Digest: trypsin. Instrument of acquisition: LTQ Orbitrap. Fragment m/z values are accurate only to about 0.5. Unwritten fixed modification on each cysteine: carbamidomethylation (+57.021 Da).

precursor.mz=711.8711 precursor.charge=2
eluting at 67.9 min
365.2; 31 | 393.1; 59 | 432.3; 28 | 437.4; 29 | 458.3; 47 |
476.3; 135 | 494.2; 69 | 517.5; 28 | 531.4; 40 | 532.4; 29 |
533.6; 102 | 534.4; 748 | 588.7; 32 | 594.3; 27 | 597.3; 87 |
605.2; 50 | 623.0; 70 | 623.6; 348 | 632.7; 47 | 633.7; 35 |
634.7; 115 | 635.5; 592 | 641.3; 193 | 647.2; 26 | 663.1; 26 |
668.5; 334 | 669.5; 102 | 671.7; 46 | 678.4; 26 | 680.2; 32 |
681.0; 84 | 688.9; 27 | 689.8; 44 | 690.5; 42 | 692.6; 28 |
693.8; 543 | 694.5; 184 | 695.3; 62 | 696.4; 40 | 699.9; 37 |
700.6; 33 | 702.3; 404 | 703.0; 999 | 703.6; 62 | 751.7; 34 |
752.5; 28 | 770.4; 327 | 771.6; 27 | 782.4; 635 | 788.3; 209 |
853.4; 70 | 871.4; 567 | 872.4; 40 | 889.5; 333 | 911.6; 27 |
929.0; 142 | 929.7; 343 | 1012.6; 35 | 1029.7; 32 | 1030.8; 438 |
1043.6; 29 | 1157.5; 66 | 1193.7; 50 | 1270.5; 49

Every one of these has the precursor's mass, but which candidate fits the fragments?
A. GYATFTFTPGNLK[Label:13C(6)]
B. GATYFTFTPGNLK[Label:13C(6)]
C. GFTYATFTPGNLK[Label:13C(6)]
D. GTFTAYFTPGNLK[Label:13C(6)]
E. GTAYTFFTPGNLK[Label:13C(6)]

Option E.

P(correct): 0.99
Assignments: 365.2: a4; 393.1: b4; 437.4: y4; 476.3: b5-H2O; 494.2: b5; 534.4: y5; 597.3: y10++; 635.5: y6; 641.3: b6; 703.0: precursor-H2O++; 770.4: b7-H2O; 771.6: b7-H2O iso1; 782.4: y7; 788.3: b7; 871.4: b8-H2O; 872.4: b8-H2O iso1; 889.5: b8; 911.6: y8-H2O; 929.7: y8; 1012.6: y9-H2O; 1030.8: y9; 1043.6: b10; 1157.5: b11; 1193.7: y10; 1270.5: b12